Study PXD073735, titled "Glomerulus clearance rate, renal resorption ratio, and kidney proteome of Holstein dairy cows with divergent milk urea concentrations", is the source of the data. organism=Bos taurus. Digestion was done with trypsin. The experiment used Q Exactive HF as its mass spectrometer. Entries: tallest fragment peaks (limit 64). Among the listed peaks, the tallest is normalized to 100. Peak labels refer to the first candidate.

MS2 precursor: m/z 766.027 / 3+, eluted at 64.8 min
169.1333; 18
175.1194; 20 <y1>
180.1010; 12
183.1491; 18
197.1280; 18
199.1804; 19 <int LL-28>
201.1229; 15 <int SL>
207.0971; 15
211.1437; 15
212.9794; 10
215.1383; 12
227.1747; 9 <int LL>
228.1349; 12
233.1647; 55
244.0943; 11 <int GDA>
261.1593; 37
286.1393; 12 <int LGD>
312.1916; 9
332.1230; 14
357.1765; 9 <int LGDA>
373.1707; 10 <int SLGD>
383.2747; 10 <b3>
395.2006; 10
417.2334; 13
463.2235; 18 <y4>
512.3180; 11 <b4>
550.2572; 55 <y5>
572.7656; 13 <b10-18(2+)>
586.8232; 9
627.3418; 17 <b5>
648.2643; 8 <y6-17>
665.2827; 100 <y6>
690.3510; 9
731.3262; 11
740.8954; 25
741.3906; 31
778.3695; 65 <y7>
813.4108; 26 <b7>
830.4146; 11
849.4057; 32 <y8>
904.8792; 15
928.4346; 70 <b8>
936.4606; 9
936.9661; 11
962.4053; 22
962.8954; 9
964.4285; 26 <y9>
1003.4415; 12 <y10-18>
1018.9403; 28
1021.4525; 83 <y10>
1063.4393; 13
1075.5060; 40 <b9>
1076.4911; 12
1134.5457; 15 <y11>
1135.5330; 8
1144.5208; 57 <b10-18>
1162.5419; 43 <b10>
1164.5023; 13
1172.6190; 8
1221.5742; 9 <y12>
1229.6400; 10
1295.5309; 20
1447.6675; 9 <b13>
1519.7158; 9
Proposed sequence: RLLEDGEDFSLGDALDSSNSR
Assignment confidence: almost certain
Mods: none; Calculated mass: 2295.0615 Da; Bonds covered: 15 of 20; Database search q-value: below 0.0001; Precursor neutral mass: 2295.059 Da